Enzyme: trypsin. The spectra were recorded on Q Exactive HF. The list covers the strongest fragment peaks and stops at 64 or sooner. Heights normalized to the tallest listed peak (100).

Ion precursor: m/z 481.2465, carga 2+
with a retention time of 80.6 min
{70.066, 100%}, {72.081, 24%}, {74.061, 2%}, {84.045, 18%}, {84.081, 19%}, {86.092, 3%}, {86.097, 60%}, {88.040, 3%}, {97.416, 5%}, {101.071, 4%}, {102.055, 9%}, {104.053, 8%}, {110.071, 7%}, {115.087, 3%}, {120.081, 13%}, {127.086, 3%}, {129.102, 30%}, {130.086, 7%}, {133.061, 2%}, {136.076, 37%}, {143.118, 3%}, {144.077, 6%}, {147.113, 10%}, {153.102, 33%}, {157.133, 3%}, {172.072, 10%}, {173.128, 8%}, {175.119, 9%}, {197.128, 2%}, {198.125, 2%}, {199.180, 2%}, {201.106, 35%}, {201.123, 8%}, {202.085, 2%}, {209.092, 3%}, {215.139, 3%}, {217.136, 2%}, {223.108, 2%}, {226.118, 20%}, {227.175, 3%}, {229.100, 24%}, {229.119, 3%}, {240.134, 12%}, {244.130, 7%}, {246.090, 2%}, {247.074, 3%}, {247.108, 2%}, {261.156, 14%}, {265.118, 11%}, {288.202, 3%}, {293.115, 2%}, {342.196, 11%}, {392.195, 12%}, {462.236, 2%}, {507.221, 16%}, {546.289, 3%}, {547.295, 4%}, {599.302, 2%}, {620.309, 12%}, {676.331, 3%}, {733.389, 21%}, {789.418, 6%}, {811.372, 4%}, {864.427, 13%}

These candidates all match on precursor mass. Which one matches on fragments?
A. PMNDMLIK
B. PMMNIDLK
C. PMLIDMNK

C fits best.

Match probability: 0.99
What each peak is:
- y(1), 147.113
- y(2), 261.156
- y(3), 392.195
- y(4), 507.221
- y(5), 620.309
- y(6), 733.389
- y(7), 864.427
- b(2), 229.100
- y(1)-H2O, 129.102
- y(1)-NH3, 130.086
- y(2)-NH3, 244.130
- a(2), 201.106
- LI-CO internal, 199.180
- ID-CO internal, 201.123
- LI internal, 227.175
- ID internal, 229.119
- MN internal, 246.090
- DM internal, 247.074
- Imm-P, 70.066
- Imm-K-NH3, 84.081
- Imm-L/I, 86.097
- Imm-D, 88.040
- Imm-M, 104.053